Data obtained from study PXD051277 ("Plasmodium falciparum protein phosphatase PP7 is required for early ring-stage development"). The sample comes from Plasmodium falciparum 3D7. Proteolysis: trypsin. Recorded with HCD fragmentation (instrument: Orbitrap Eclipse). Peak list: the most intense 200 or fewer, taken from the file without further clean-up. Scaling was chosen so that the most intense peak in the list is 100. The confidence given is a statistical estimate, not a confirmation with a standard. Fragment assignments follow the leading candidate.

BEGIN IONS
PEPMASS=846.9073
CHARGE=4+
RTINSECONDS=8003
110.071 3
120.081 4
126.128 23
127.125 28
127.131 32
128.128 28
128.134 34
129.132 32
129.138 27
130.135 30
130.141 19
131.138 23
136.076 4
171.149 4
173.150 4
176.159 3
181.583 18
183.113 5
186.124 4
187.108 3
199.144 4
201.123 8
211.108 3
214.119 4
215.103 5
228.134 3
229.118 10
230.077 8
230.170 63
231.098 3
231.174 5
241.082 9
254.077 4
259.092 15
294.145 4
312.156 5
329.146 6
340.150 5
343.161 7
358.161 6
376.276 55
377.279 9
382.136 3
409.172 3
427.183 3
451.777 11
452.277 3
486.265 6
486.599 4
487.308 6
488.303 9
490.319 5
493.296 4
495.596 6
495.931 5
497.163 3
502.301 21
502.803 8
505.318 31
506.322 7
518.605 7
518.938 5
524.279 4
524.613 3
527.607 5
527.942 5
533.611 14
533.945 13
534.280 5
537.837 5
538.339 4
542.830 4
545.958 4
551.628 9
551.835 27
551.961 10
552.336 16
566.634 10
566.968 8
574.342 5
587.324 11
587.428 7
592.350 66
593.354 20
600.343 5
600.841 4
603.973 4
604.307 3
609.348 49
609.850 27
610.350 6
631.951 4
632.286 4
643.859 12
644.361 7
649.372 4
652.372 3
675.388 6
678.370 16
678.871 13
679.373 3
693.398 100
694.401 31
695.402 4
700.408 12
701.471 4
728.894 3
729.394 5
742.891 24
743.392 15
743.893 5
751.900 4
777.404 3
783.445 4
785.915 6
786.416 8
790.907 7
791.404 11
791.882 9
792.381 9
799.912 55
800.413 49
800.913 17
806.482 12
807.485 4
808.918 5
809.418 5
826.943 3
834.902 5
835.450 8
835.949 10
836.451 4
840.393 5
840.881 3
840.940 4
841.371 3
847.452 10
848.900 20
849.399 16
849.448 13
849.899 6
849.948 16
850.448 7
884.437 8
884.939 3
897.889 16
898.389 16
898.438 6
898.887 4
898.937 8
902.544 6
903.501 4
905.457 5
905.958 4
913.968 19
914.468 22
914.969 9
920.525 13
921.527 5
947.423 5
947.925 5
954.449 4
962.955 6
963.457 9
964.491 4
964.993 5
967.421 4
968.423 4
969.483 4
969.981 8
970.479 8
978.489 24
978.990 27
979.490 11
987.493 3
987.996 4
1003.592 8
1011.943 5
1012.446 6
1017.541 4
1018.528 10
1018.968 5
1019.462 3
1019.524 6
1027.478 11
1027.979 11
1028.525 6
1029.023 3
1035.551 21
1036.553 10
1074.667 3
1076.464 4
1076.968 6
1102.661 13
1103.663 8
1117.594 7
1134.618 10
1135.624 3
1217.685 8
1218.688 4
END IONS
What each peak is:
* 376.276 = y1
* 505.318 = y2
* 592.350 = y3
* 693.398 = y4
* 806.482 = y5
* 920.525 = y6
* 1035.551 = y7
* 1134.618 = y8
* 587.428 = b1
* 701.471 = b2
* 902.544 = b4
* 451.777 = b4++
* 1003.592 = b5
* 502.301 = b5++
* 1102.661 = b6
* 551.835 = b6++
* 1217.685 = b7
* 609.348 = b7++
* 897.889 = b11++
* 947.423 = b12++
* 1011.943 = b13++
* 1076.464 = b14++
* 487.308 = y2-H2O
* 574.342 = y3-H2O
* 675.388 = y4-H2O
* 903.501 = y6-NH3
* 1017.541 = y7-H2O
* 1018.528 = y7-NH3
* 1117.594 = y8-NH3
* 493.296 = b5-H2O++
* 542.830 = b6-H2O++
* 600.343 = b7-H2O++
* 643.859 = b8-H3PO4++
* 791.882 = b10-H3PO4++
* 848.900 = b11-H3PO4++
* 898.438 = b12-H3PO4++
* 962.955 = b13-H3PO4++
* 1027.478 = b14-H3PO4++
* 1074.667 = a6
* 171.149 = internal VV-CO
* 183.113 = internal TV-H2O
* 186.124 = internal NV-CO
* 187.108 = internal VD-CO
* 199.144 = internal VV
* 201.123 = internal TV
* 211.108 = internal VE-H2O
* 214.119 = internal NV
* 215.103 = internal VD
* 228.134 = internal NL
* 229.118 = internal VE
* 230.077 = internal DN
* 231.098 = internal EE-CO
* 241.082 = internal EE-H2O
* 259.092 = internal EE
* 329.146 = internal VDN
* 340.150 = internal VEE-H2O
* 343.161 = internal ENV
* 358.161 = internal VEE
* 230.170 = whole tag
* 126.128 = reporter
* 127.125 = reporter
* 127.131 = reporter
* 128.128 = reporter
* 128.134 = reporter
* 129.132 = reporter
* 129.138 = reporter
* 130.135 = reporter
* 130.141 = reporter
* 131.138 = reporter
* 231.174 = whole tag isotope
* 377.279 = y1 isotope
* 452.277 = b4++ isotope
* 502.803 = b5++ isotope
* 506.322 = y2 isotope
* 552.336 = b6++ isotope
* 593.354 = y3 isotope
* 600.841 = b7-H2O++ isotope
* 609.850 = b7++ isotope
* 610.350 = b7++ 2nd isotope
* 644.361 = b8-H3PO4++ isotope
* 694.401 = y4 isotope
* 695.402 = y4 2nd isotope
* 792.381 = b10-H3PO4++ isotope
* 807.485 = y5 isotope
* 849.399 = b11-H3PO4++ isotope
* 849.899 = b11-H3PO4++ 2nd isotope
* 898.389 = b11++ isotope
* 898.887 = b11++ 2nd isotope
* 898.937 = b12-H3PO4++ isotope
* 921.527 = y6 isotope
* 947.925 = b12++ isotope
* 963.457 = b13-H3PO4++ isotope
* 1012.446 = b13++ isotope
* 1019.524 = y7-NH3 isotope
* 1027.979 = b14-H3PO4++ isotope
* 1036.553 = y7 isotope
* 1076.968 = b14++ isotope
* 1103.663 = b6 isotope
* 1135.624 = y8 isotope
* 1218.688 = b7 isotope
Proposed peptide: (+229.16)-K(+229.16)NSNTVDS(+79.97)S(+79.97)ENVEEVVDNLTSEK(+229.16) - high
Chemical formula: C126[13C]12H231N32[15N]3O58P2
Calculated mass: 3383.5991 Da
Explained intensity: 63%
Bond coverage: 18 of 22
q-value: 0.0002
Neutral mass: 3383.600 Da
Order not shown by the fragments: S3-N4, S8-N11